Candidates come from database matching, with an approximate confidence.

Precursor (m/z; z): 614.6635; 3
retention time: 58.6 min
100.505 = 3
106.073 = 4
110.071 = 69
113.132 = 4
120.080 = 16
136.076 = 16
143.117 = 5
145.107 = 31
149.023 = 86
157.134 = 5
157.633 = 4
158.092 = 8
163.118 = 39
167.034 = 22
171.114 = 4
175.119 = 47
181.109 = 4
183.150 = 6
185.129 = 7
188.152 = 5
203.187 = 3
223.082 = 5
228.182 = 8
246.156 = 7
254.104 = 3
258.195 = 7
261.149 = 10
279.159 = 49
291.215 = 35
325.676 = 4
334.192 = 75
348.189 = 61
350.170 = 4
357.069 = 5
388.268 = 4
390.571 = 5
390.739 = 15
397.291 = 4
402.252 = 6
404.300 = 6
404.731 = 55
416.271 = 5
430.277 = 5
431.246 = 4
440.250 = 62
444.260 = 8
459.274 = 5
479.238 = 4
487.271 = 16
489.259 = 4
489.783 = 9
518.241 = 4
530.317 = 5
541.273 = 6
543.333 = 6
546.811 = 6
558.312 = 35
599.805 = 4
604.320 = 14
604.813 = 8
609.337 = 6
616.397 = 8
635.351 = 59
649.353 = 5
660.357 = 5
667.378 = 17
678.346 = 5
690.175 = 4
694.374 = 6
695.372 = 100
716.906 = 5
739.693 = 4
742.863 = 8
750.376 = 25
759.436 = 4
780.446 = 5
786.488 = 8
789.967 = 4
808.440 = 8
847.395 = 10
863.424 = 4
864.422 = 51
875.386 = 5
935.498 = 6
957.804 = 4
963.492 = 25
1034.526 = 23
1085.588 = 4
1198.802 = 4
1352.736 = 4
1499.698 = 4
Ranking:
#1 [iTRAQ4plex]-RGEAHLAVNDFELAR: 99%
PTMs: an iTRAQ 4-plex tag on the N-terminus | Theoretical neutral mass: 1840.9666 Da | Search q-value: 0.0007 | Protein's organism: Homo sapiens | Neutral mass: 1840.969 Da
What each peak is:
m/z 110.07: immonium H
m/z 120.08: immonium F
m/z 143.12: int. AV-28
m/z 145.11: tag ion
m/z 157.13: int. LA-28
m/z 158.09: y1-17
m/z 171.11: int. AV
m/z 175.12: y1
m/z 185.13: int. LA
m/z 246.16: y2
m/z 348.19: b5^2
m/z 404.73: b6^2
m/z 431.25: b7-18^2
m/z 440.25: b7^2
m/z 487.27: b3
m/z 489.78: b8^2
m/z 530.32: a4
m/z 546.81: b9^2
m/z 558.31: b4
m/z 604.32: b10^2
m/z 604.81: b10^2 isotope
m/z 635.35: y5
m/z 667.38: a5
m/z 695.37: b5
m/z 750.38: y6
m/z 847.40: y7-17
m/z 864.42: y7
m/z 963.49: y8
m/z 1034.53: y9

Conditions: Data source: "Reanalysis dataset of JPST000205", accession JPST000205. This one is from Homo sapiens. Recorded for this sample: strain: HCT116; material: cells; health: colorectal cancer; itraq mix: metastatic clone (116, 117) vs non-metastatic parent clone (114, 115). Enzymatic digestion was performed using trypsin. These spectra were measured on LTQ Orbitrap Velos.